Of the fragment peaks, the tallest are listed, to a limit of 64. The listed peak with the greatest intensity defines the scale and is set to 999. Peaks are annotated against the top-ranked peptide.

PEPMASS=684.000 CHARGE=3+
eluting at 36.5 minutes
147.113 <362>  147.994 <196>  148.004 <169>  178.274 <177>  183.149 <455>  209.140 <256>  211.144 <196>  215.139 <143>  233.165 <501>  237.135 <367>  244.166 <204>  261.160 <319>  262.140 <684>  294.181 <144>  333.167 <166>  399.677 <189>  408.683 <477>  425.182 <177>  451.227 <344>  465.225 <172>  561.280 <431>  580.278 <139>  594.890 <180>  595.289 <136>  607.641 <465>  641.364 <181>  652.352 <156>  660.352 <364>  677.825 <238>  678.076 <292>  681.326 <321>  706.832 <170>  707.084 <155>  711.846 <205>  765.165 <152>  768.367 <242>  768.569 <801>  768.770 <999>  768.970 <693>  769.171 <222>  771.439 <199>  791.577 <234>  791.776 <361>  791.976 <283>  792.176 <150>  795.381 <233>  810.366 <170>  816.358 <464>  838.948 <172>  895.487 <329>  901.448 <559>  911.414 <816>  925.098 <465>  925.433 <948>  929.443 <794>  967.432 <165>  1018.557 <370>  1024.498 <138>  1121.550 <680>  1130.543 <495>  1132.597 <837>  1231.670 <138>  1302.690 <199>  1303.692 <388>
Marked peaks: none made
Best match: no confident match
Observed mass: 2048.978 Da

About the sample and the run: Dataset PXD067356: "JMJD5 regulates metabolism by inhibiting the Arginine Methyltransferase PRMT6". The study's record names Homo sapiens and Mus musculus. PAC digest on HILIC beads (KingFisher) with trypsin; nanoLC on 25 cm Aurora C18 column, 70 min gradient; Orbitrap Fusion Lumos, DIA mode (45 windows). The sample: genotype: JMJD5 wild type. Protease used: trypsin. Mass spectrometer Orbitrap Fusion Lumos, fragmentation HCD.